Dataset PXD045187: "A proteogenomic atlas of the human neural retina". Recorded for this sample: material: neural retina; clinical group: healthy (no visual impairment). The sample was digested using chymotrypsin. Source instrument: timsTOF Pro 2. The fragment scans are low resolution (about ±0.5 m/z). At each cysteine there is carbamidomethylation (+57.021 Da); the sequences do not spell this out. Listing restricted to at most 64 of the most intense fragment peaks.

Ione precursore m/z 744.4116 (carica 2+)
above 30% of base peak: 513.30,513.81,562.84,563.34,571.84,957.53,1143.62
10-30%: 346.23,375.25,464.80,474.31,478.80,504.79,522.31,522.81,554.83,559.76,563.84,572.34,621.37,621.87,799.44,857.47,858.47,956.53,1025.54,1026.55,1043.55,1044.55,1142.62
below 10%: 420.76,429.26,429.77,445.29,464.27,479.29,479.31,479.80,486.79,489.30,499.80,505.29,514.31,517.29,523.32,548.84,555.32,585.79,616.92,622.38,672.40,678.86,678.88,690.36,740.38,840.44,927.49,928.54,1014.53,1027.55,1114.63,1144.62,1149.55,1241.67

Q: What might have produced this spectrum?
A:
1) AFRVPTANVSVVDL	0.99

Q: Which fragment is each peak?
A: [(571.84, "b11²⁺"), (1142.62, "b11"), (1025.54, "b10-H2O"), (474.31, "b4"), (478.80, "b9²⁺"), (522.31, "b10²⁺"), (956.53, "b9"), (857.47, "b8"), (1043.55, "b10"), (621.37, "b12²⁺"), (346.23, "y3"), (375.25, "b3"), (799.44, "y8-NH3"), (672.40, "b6"), (678.88, "b13²⁺"), (928.54, "a9"), (445.29, "y4"), (1114.63, "a11"), (840.44, "b8-NH3"), (1241.67, "b12"), (1014.53, "y10")]

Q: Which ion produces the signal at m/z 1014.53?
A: mz=1014.53; ion=y10; description=the last 10 residues (PTANVSVVDL), charge 1+